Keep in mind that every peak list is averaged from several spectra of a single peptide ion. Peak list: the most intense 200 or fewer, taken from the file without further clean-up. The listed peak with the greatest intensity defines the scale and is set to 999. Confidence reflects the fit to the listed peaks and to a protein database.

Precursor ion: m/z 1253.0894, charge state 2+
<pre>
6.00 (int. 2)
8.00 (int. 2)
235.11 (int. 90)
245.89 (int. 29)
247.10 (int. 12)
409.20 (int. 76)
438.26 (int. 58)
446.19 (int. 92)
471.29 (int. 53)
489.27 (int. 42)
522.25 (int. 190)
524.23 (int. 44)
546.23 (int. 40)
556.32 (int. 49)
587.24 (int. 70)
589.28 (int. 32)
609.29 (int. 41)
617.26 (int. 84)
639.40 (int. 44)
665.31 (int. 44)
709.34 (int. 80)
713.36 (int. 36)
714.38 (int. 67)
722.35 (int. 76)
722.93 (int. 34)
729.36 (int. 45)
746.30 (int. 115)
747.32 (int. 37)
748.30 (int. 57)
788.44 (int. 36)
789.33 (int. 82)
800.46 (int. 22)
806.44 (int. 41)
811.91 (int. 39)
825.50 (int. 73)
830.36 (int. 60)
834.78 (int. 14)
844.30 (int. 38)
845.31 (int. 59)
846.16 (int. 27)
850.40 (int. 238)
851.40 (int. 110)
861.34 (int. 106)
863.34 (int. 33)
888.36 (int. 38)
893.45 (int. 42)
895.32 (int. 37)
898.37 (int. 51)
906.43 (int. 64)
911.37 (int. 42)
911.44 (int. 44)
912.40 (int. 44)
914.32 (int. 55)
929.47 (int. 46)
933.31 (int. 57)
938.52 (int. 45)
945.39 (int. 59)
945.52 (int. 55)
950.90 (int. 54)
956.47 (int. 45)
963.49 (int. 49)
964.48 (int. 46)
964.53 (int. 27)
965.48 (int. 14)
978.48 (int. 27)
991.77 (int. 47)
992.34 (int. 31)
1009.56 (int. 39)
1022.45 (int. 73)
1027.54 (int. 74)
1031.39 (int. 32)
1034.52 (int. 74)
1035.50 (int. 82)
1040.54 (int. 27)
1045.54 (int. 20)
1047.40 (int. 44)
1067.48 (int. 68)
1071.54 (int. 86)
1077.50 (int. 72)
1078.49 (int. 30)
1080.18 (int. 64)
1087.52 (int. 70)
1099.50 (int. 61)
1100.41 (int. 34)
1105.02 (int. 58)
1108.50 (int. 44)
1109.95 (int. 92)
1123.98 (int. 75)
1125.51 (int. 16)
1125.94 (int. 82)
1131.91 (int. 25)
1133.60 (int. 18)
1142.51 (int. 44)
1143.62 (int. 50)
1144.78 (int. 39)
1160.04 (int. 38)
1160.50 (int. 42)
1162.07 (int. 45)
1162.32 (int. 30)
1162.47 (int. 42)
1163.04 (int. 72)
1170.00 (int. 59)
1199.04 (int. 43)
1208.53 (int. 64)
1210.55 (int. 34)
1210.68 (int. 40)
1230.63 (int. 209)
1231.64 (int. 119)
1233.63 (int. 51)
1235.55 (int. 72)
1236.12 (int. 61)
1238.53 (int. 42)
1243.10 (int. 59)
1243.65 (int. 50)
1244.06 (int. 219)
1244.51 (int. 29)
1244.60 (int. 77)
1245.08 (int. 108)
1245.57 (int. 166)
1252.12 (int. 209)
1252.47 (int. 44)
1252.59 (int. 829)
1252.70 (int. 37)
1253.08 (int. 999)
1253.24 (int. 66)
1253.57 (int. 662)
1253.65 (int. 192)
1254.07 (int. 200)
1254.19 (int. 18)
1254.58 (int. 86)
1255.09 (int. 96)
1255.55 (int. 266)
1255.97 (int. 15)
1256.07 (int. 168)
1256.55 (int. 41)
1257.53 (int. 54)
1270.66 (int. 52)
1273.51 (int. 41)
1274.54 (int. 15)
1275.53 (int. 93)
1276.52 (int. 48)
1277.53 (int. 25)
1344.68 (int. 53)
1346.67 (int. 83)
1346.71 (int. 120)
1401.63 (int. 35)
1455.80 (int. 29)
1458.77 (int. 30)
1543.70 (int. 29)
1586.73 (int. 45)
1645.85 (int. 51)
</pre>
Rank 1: C[Carbamidomethyl]AVNTAEDWLN[Deamidated]PVAIQEAFEAR, 0.99
Formula: C109H165N29O37S; Calculated mass: 2504.1642 Da; Intensity explained: 37%; Order not shown by the fragments: C1-T5, E17-A18, F19-R22
What each peak is: 1253.08 is prec^2+ | 1253.57 is prec^2+ isotope | 850.40 is y7 | 1244.06 is prec-18^2+ | 1230.63 is y11 | 1254.07 is prec^2+ 2nd isotope | 522.25 is y4 | 1231.64 is y11 isotope | 746.30 is b7 | 851.40 is y7 isotope | 861.34 is b8 | 1275.53 is b11 | 1254.58 is prec^2+ 3rd isotope | 617.26 is b6 | 1244.60 is prec-17^2+ | 722.35 is y6 | 1034.52 is y9 | 1022.45 is y18-17^2+ | 1257.53 is b11-18 | 963.49 is y8 | 1276.52 is b11 isotope | 964.48 is y8 isotope | 1047.40 is b9 | 1142.51 is b10-18 | 1160.50 is b10 | 546.23 is b5 | 844.30 is b8-17 | 589.28 is a6 | 1458.77 is y13 | 1277.53 is b11 2nd isotope | 1133.60 is y10 | 965.48 is y8 2nd isotope

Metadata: The material is from Zea mays. Peptide fragmentation: CID.